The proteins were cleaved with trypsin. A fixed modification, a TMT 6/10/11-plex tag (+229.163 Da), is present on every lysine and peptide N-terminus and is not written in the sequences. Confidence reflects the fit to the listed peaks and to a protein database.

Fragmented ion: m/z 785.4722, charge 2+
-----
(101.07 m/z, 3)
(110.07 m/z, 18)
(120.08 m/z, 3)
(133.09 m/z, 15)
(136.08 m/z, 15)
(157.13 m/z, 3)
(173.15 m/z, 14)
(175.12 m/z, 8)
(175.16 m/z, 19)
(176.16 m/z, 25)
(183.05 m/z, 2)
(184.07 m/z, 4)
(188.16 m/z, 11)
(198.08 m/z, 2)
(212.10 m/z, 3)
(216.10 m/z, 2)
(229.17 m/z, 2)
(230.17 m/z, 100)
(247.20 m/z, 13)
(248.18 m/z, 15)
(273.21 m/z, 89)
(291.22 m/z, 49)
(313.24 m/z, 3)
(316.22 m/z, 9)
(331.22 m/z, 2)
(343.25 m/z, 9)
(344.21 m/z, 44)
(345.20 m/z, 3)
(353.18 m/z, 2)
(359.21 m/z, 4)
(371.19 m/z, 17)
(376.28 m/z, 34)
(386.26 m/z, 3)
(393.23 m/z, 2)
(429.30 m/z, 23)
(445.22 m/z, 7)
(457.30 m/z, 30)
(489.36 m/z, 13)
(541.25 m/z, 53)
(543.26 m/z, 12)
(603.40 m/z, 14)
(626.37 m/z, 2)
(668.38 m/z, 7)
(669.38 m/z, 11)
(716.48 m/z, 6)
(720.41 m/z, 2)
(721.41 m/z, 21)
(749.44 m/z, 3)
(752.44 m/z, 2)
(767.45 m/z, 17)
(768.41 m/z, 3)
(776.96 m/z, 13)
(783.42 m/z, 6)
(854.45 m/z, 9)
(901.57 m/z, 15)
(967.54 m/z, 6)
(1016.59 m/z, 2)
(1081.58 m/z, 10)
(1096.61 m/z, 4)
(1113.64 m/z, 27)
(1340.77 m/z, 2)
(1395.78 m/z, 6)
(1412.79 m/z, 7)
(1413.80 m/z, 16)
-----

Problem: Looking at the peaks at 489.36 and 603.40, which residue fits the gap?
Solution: Difference 114.04, in line with asparagine (N) (residue mass 114.04).

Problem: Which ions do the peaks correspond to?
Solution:
376.28  y1 +K
489.36  y2 +I
603.40  y3 +N
716.48  y4 +L
901.57  y6 +NA
1016.59  y7 +D
1113.64  y8 +P
344.21  b1 +N
457.30  b2 +L
669.38  b4 +PD
783.42  b5 +N
854.45  b6 +A
967.54  b7 +L
1081.58  b8 +N
1096.61  y8-NH3
316.22  a1
429.30  a2
776.96  precursor-NH3++
230.17  whole tag

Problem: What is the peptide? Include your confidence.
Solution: NLPDNALNIK [0.99]